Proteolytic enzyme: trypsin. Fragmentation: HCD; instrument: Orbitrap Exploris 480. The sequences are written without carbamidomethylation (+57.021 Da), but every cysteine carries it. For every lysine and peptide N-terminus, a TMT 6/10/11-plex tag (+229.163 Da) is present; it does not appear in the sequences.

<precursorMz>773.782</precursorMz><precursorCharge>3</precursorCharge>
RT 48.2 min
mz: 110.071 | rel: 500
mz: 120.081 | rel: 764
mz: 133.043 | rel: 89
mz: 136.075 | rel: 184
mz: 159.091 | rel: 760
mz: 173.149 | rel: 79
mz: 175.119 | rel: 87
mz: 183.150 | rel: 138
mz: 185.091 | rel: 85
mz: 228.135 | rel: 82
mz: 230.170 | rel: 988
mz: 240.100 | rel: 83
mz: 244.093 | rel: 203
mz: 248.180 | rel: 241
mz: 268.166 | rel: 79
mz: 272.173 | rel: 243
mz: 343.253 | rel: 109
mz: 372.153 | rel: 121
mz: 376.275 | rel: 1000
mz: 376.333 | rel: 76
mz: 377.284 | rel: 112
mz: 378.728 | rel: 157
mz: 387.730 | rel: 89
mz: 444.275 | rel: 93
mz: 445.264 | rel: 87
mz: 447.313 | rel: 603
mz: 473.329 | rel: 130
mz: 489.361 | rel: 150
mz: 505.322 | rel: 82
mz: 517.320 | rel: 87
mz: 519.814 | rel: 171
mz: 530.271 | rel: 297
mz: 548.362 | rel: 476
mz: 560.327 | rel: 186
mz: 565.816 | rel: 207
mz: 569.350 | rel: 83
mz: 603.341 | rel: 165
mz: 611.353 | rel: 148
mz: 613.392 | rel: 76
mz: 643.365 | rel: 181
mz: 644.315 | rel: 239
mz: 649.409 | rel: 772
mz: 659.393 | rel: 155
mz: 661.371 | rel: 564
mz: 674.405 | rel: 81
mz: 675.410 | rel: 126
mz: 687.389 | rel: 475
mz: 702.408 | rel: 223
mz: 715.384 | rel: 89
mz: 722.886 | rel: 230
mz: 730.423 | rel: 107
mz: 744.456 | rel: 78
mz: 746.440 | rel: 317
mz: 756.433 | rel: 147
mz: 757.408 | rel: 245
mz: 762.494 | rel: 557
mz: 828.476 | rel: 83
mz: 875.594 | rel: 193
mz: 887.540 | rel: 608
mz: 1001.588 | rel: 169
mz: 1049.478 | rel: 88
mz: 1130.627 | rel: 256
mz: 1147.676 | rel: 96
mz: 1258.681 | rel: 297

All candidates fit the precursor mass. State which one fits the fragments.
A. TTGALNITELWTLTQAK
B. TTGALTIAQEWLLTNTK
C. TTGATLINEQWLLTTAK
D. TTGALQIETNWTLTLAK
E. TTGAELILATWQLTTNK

The peptide is TTGATLINEQWLLTTAK (C). Compare the matched b and y ions: 5 for A, 3 for B, 11 for C, 4 for D and 2 for E.

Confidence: very strong, 99%
Annotated peaks: immonium W = 159.091, internal IN = 228.135, whole tag = 230.170, internal NE = 244.093, internal NEQ = 372.153, y1 = 376.275, y2 = 447.313, y3 = 548.362, b4 = 560.327, b5-18 = 643.365, y4 = 649.409, b5 = 661.371, y5 = 762.494, b7 = 887.540, b8 = 1001.588, b9 = 1130.627, b10 = 1258.681